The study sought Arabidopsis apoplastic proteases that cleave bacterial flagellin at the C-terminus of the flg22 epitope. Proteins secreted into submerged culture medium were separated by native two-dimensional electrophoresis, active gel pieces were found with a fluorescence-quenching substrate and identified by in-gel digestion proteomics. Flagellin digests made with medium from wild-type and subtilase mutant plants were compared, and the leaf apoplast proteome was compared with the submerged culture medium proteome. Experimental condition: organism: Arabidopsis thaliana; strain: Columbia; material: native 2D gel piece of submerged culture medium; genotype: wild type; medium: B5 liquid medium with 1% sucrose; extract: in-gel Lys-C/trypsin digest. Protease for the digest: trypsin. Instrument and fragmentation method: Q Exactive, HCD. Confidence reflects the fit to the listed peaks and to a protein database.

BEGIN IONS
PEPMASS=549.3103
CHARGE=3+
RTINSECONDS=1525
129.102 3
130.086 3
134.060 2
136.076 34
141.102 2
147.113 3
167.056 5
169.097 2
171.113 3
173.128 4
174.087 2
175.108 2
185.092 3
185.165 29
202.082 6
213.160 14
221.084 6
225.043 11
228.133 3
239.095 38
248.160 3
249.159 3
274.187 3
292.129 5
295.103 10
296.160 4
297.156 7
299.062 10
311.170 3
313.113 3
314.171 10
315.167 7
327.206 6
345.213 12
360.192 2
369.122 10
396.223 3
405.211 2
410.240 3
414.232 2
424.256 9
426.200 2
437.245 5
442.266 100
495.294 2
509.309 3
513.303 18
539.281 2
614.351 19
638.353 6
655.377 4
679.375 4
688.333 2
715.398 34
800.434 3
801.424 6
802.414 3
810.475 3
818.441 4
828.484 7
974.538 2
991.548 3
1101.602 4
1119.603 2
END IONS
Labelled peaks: 147.113 y1 +K; 248.160 y2 +T; 345.213 y3 +P; 442.266 y4 +P; 513.303 y5 +A; 614.351 y6 +T; 715.398 y7 +T; 828.484 y8 +L; 991.548 y9 +Y; 1119.603 y11 +GA; 213.160 b2 +VL; 327.206 b3 +N; 414.232 b4 +S; 655.377 b7 +IGA; 818.441 b8 +Y; 129.102 y1-18; 130.086 y1-17; 424.256 y4-18; 495.294 y5-18; 810.475 y8-18; 1101.602 y11-18; 396.223 b4-18; 509.309 b5-18; 638.353 b7-17; 800.434 b8-18; 185.165 a2; 141.102 int(AP-28); 169.097 int(AP); 171.113 int(IG); 174.087 int(NS-28); 202.082 int(NS); 228.133 int(LN); 292.129 int(GAY); 296.160 int(PPT); 297.156 int(LNS-18); 315.167 int(LNS); 405.211 int(IGAY); 136.076 imm. Y
ID: VLNSIGAYLTTAPPTK
Estimated confidence: 0.99
Other contenders: n/a
Modifications: none | Theoretical neutral mass: 1644.9087 Da | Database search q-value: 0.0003 | Order not fixed by the main ion series: V1-L2, G6-A7